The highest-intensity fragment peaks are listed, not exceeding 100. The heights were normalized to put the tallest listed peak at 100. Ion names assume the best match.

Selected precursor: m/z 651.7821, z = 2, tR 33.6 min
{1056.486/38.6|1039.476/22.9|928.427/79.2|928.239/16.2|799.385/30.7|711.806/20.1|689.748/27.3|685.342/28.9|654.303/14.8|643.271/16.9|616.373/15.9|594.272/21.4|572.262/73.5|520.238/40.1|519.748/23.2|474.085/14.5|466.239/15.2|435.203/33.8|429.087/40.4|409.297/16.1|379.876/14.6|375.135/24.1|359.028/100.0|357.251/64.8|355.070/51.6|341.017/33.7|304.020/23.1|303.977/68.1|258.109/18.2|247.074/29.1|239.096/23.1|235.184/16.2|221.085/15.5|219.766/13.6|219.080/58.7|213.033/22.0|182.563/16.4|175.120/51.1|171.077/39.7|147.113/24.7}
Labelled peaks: 175.120 y1 | 219.080 a2 | 247.074 b2 | 258.109 internal-QE | 375.135 b3 | 435.203 y3 | 519.748 y8-18^2 | 520.238 y8-17^2 | 572.262 y4 | 594.272 y9^2 | 643.271 precursor-17^2 | 685.342 y5 | 799.385 y6 | 928.427 y7 | 1039.476 y8-17 | 1056.486 y8
ID: DMQENLHMER
Estimated confidence: 0.99
Runners-up: nothing close
Modified residues: none; Error: +0.3 ppm; Bond coverage: 8 of 9; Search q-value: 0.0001; Taxon: Danio rerio; Neutral mass: 1301.550 Da

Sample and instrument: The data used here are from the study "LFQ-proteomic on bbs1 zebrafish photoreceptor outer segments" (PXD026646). Organism: Danio rerio. Recorded for this sample: material: photoreceptor outer segments (retina); genotype: bbs1 knockout; time: adult, 5 months; extract: sucrose gradient enriched outer segments. Digestion of the proteins employed trypsin. Instrument used: Q Exactive HF. Fragmentation used: HCD.